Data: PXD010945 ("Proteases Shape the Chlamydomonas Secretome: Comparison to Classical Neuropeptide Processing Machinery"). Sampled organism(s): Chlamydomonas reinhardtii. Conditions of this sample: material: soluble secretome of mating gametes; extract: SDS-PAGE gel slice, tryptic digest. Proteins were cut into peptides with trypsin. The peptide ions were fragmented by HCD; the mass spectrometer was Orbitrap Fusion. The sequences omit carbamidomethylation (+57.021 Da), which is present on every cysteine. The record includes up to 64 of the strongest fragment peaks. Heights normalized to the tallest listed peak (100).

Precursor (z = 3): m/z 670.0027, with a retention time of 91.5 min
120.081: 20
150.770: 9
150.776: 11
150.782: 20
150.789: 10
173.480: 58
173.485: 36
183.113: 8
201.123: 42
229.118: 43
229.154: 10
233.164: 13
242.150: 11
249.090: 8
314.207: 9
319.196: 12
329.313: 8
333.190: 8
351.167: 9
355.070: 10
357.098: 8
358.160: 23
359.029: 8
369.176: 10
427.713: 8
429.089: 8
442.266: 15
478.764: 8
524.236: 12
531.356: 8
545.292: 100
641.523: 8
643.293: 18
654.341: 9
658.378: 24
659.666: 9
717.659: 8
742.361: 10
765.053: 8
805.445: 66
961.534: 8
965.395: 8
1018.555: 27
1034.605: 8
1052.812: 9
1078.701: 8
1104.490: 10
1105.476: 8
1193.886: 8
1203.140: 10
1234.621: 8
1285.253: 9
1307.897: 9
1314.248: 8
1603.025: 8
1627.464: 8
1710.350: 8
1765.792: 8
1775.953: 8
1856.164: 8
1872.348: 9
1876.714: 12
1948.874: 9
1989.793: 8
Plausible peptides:
1) VEEVADVTM(ox)GGVFLPETAK: 0.99
Mods: oxidation on M9
Theoretical neutral mass: 2006.9871 Da
Explained intensity: 43%
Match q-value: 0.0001
Source protein: 20 kDa chaperonin, chloroplastic (CHLRE_12g505850v5, A8IJY7)
Residues: 155-173
Taxon: Chlamydomonas reinhardtii
Annotated peaks: {"120.081": "imm F", "201.123": "a2", "229.118": "b2", "249.090": "TM(ox) internal", "319.196": "y3", "358.160": "b3", "545.292": "y5", "643.293": "b6", "658.378": "y6", "742.361": "b7", "805.445": "y7", "961.534": "y9", "1018.555": "y10", "1104.490": "b11"}